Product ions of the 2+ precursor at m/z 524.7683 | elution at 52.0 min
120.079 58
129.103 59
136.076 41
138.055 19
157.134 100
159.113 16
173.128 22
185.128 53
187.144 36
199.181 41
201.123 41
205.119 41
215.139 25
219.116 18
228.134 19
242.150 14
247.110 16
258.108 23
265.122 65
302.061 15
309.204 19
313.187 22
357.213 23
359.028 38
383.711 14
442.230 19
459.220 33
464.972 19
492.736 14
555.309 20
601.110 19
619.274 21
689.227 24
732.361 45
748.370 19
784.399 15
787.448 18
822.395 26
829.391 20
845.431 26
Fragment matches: a2+ at 157.134 | b2+ at 185.128 | y2-CH4SO+ at 201.123 | y2-H2O+ at 247.110 | y2+ at 265.122 | b3+ at 313.187 | b4+ at 442.230 | b5+ at 555.309
Best match: ALQELTQM[+15.9949]V
Estimated confidence: confident, 99%
Other contenders: nothing close
Mods: oxidation on M8
Formula: C44H77N11O16S
Calculated mass: 1047.5270 Da
Mass error: -4.8 ppm
Backbone bonds with an ion: 5 of 8
Protein match: Protein capicua homolog (CIC, Q96RK0)
Location: 1281-1289
Protein's organism: Homo sapiens
Precursor neutral mass: 1047.522 Da

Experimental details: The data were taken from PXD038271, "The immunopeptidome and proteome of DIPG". Taxonomy: Homo sapiens. Conditions of this sample: strain: SU-DIPG35; material: cultured cells; health: diffuse intrinsic pontine glioma; medium: tumor stem medium; extract: HLA-A2 peptide pull-down (BB7.2); method: Q Exactive Plus, nanoLC-MS/MS DDA. Keep in mind that nobody digested this sample with a protease before measuring it.